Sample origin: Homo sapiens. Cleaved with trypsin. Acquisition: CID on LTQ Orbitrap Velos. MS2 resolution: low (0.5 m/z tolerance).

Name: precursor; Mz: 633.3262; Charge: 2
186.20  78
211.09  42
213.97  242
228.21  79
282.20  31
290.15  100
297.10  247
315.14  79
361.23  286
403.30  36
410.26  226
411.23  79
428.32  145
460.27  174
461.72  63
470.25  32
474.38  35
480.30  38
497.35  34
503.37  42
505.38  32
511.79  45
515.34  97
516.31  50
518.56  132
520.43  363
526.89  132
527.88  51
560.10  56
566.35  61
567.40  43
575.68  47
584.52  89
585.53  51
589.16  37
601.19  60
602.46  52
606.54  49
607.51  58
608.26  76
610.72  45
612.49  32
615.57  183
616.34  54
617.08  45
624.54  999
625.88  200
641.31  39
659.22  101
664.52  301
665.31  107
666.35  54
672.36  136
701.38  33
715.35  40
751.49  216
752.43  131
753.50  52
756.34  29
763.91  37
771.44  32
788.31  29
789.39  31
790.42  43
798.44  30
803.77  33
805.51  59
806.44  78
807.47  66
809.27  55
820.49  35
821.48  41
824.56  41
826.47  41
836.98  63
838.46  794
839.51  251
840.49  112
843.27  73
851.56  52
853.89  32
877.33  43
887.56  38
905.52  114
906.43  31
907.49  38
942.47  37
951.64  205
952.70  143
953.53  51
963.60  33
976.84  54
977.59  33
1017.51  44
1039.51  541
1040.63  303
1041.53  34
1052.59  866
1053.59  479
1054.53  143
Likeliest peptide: NVTLSSGFVADR
Confidence: confident
PTMs: none; Calculated monoisotopic mass: 1264.6412 Da; Bond coverage: 9 of 11; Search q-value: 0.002; Taxon: Homo sapiens; Measured neutral mass: 1264.638 Da; Termini: one end was not made by the enzyme
Assigned peaks: a2 = 186.20; y2 = 290.15; b3-H2O = 297.10; b3 = 315.14; y3 = 361.23; b4-H2O = 410.26; b4 = 428.32; y4 = 460.27; b5-H2O = 497.35; b5 = 515.34; y10++ = 526.89; b6 = 602.46; y5 = 607.51; p-H2O++ = 624.54; b7-H2O = 641.31; y6 = 664.52; y7 = 751.49; y7 13C = 752.43; b8-NH3 = 789.39; b8 = 806.44; y8-H2O = 820.49; y8-NH3 = 821.48; y8 = 838.46; y8 13C = 839.51; b9-H2O = 887.56; b9 = 905.52; b9 13C = 906.43; y9 = 951.64; y9 13C = 952.70; y10 = 1052.59; y10 13C = 1053.59